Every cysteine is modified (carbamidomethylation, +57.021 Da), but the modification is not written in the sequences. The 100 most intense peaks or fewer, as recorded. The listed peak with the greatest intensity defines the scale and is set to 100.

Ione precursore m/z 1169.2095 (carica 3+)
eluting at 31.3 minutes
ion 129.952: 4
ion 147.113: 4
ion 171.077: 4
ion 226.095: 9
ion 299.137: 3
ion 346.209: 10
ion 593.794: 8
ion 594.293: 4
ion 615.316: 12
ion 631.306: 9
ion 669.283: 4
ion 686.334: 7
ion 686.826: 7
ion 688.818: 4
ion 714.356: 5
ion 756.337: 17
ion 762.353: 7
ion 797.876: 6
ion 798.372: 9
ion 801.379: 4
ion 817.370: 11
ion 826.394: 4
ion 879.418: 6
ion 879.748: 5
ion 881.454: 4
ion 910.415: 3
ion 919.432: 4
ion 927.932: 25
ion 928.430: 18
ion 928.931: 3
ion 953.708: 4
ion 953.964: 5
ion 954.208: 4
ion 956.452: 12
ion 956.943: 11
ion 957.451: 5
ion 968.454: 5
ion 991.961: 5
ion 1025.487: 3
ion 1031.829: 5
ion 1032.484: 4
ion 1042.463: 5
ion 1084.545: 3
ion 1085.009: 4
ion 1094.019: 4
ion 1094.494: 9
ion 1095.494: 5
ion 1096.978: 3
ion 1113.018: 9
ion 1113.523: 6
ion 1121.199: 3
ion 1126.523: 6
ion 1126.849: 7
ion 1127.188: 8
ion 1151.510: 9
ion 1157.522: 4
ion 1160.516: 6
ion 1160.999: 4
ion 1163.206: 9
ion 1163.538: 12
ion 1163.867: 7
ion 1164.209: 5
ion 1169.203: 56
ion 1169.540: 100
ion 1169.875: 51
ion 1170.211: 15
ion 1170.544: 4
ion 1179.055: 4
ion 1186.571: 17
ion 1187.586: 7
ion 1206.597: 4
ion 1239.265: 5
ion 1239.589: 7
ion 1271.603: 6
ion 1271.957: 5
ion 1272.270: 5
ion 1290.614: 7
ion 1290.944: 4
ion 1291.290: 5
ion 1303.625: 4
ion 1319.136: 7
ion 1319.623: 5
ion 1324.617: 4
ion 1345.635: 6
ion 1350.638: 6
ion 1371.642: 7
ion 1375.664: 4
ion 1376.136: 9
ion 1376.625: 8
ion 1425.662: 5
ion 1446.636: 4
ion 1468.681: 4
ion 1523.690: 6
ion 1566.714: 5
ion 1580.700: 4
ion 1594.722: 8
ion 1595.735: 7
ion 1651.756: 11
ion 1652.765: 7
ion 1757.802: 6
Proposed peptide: GAP[+15.9949]GDRGEP[+15.9949]GPAGPAGFAGPP[+15.9949]GTDGQP[+15.9949]GAKGEP[+15.9949]GDAGAK (leaning)
Fragment ions: 147.113 [y_1]; 171.077 [int P[+15.9949]G]; 299.137 [b_4]; 346.209 [y_4]; 593.794 [y_13 2+]; 594.293 [y_13 2+ isotope]; 631.306 [y_7]; 686.334 [y_15 2+]; 688.818 [b_16 2+]; 756.337 [b_8]; 762.353 [b_17 2+]; 797.876 [b_18 2+]; 798.372 [b_18 2+ isotope]; 817.370 [y_9]; 826.394 [b_19 2+]; 879.418 [y_19 2+]; 919.432 [y_20-NH3 2+]; 927.932 [y_20 2+]; 928.430 [y_20 2+ isotope]; 928.931 [y_20 2+ 2nd isotope]; 956.452 [y_21 2+]; 991.961 [y_22 2+]; 1085.009 [y_24-H2O 2+]; 1094.019 [y_24 2+]; 1094.494 [b_12]; 1095.494 [b_12 isotope]; 1126.523 [y_37 3+]; 1126.849 [y_37 3+ isotope]; 1127.188 [y_37 3+ 2nd isotope]; 1151.510 [b_13]; 1160.516 [b_26 2+]; 1163.206 [prec-H2O 3+]; 1163.538 [prec-H2O 3+ isotope]; 1163.867 [prec-H2O 3+ 2nd isotope]; 1164.209 [prec-H2O 3+ 3rd isotope]; 1169.203 [prec 3+]; 1169.540 [prec 3+ isotope]; 1169.875 [prec 3+ 2nd isotope]; 1170.211 [prec 3+ 3rd isotope]; 1186.571 [y_13]; 1290.614 [y_29 2+]; 1319.136 [y_30 2+]; 1371.642 [y_15]; 1375.664 [y_31 2+]; 1523.690 [b_17]; 1580.700 [b_35 2+]; 1594.722 [b_18]; 1595.735 [b_18 isotope]; 1651.756 [b_19]; 1652.765 [b_19 isotope]; 1757.802 [y_19]

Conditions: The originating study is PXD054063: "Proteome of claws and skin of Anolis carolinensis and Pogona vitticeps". Species in the dataset: Anolis carolinensis and Pogona vitticeps. Digestion protease: trypsin. Fragmentation by HCD; spectra measured on Orbitrap Exploris 480.